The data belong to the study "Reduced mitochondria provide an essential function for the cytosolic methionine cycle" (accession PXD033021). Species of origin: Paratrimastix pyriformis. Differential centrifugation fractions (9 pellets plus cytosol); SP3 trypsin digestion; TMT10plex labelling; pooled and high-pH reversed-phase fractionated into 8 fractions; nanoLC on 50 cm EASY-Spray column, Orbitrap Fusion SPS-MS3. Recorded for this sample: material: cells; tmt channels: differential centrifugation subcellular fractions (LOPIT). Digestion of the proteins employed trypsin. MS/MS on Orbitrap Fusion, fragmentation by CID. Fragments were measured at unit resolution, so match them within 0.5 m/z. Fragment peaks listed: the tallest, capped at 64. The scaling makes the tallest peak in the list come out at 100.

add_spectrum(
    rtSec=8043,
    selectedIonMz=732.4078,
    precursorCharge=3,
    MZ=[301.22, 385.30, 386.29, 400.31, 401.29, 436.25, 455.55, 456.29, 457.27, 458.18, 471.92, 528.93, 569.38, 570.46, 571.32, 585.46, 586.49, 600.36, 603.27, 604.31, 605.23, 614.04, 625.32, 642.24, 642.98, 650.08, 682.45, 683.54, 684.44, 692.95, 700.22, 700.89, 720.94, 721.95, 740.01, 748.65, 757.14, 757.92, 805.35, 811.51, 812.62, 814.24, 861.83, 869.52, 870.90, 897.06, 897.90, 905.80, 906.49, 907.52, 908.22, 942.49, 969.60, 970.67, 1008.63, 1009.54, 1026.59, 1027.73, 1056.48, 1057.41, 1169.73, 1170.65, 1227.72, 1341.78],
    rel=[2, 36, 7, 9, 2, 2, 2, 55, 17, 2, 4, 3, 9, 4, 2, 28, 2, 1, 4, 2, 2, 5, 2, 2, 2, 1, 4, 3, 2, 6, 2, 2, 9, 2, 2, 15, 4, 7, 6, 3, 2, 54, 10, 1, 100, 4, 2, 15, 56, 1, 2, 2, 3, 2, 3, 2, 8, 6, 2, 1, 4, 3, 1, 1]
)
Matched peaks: 385.30 y_3 +PLR, 456.29 y_4 +A, 569.38 y_5 +L, 682.45 y_6 +I, 811.51 y_7 +E, 969.60 y_9 +GT, 1026.59 y_10 +G, 301.22 b_1 +(tmt)-A, 400.31 b_2 +V, 625.32 b_4 +PQ, 942.49 b_7 +MDA, 1056.48 b_8 +N, 1169.73 b_9 +L, 585.46 b_9^2+, 614.04 b_10^2+ +G, 692.95 b_12^2+ +GT, 814.24 b_14^2+ +EI, 870.90 b_15^2+ +L, 905.80 b_16^2+ +A, 1008.63 y_10-18, 748.65 b_13-18^2+, 897.06 b_16-18^2+, 861.83 b_15-18^2+ or b_15-17^2+, 386.29 y_3 iso1, 401.29 b_2 iso1, 457.27 y_4 iso1, 812.62 y_7 iso1, 970.67 y_9 iso1, 1009.54 y_10-18 iso1, 1027.73 y_10 iso1, 1057.41 b_8 iso1, 1170.65 b_9 iso1
Top candidate: (tmt)-AVPQMDANLGGTEILAPLR
Confidence: high, 99%
Next best: none in contention
Formula: C93[13C]4H164N25[15N]O29S | Precursor error: +1.5 ppm | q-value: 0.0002 | Measured neutral mass: 2194.202 Da